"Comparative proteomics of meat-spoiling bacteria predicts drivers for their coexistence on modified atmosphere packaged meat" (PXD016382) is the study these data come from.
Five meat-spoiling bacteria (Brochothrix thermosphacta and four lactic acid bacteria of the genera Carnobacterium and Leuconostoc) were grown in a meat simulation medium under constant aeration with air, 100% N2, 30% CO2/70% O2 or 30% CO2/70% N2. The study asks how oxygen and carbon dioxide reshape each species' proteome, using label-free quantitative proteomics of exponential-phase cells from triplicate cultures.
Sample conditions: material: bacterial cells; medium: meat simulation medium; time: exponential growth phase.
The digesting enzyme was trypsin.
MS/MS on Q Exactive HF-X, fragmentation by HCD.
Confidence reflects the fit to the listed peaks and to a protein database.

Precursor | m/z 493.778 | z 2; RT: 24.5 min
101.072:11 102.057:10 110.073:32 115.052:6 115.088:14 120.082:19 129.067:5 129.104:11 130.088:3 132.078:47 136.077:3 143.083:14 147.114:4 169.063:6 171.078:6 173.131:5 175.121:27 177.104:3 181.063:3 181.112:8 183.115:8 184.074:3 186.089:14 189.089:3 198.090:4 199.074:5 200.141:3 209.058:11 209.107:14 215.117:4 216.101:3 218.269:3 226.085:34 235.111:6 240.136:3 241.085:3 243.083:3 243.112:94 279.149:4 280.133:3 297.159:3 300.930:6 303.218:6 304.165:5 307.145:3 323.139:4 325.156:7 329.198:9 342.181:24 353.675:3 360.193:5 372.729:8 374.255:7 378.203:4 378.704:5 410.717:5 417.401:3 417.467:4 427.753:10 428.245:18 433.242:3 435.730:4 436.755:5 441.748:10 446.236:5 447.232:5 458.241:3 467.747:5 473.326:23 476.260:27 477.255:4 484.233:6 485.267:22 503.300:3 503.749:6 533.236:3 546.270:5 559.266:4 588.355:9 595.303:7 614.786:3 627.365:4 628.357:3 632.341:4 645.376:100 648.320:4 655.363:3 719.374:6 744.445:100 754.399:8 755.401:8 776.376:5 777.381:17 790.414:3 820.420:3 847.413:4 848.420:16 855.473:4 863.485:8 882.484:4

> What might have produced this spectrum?
NQVGDVAKR (very strong, 99%)

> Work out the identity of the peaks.
immonium Q at 101.072; y1 at 175.121; internal-AK at 200.141; a2 at 215.117; b2-NH3 at 226.085; b2 at 243.112; y2 at 303.218; b3-NH3 at 325.156; b3 at 342.181; y7^2 at 372.729; y3 at 374.255; y8-H2O^2 at 427.753; y8-NH3^2 at 428.245; y8^2 at 436.755; y4 at 473.326; prec-NH3^2 at 485.267; y5 at 588.355; y6-H2O at 627.365; y6 at 645.376; y7 at 744.445; y8-NH3 at 855.473